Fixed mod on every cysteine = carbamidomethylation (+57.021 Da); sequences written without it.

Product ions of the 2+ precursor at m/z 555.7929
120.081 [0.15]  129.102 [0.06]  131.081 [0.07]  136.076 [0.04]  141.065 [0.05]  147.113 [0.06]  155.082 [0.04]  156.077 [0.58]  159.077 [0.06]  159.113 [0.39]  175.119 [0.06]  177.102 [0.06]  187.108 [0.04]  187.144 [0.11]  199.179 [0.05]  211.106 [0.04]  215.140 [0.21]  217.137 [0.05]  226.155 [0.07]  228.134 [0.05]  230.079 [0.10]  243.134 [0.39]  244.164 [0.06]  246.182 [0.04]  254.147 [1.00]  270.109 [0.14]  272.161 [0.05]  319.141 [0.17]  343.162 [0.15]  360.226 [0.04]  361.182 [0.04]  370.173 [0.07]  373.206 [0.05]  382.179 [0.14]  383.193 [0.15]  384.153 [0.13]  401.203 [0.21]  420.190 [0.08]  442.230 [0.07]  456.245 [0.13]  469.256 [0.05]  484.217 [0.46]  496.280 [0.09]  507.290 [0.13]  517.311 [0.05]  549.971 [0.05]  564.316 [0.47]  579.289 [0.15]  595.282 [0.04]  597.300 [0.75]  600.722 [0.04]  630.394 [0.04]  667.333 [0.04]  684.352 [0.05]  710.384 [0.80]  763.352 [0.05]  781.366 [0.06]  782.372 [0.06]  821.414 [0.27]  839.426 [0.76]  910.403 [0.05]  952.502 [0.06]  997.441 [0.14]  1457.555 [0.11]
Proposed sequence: GTIEIINDVH
Assignment confidence: very strong, 99%
Modified residues: none
Elemental formula: C48H79N13O17
Monoisotopic mass: 1109.5717 Da
Mass error: -0.4 ppm
Matched intensity: 67%
Measured neutral mass: 1109.571 Da
Order not shown by the fragments: G1-T2, D8-V9
Explained peaks: 156.077 [y_1] | 370.173 [y_3] | 484.217 [y_4] | 597.300 [y_5] | 710.384 [y_6] | 839.426 [y_7] | 159.077 [b_2] | 272.161 [b_3] | 401.203 [b_4] | 579.289 [y_5-H2O] | 821.414 [y_7-H2O] | 141.065 [b_2-H2O] | 254.147 [b_3-H2O] | 383.193 [b_4-H2O] | 496.280 [b_5-H2O] | 131.081 [a_2] | 244.164 [a_3] | 373.206 [a_4] | 187.144 [int. TI-CO] | 215.140 [int. TI] | 228.134 [int. IN] | 230.079 [int. ND] | 243.134 [int. IE] | 343.162 [int. IND] | 442.230 [int. INDV] | 456.245 [int. IIND]

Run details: The study's record names Spodoptera frugiperda and Trichoplusia ni. Sample details: strain: High Five; material: cells; extract: tryptic peptides, high pH reversed-phase prefractionated; method: MaxQuant Andromeda peak list, HCD FTMS. Digestion was done with trypsin. Processing: isotope clusters collapsed and converted to charge 1; other peaks left as measured.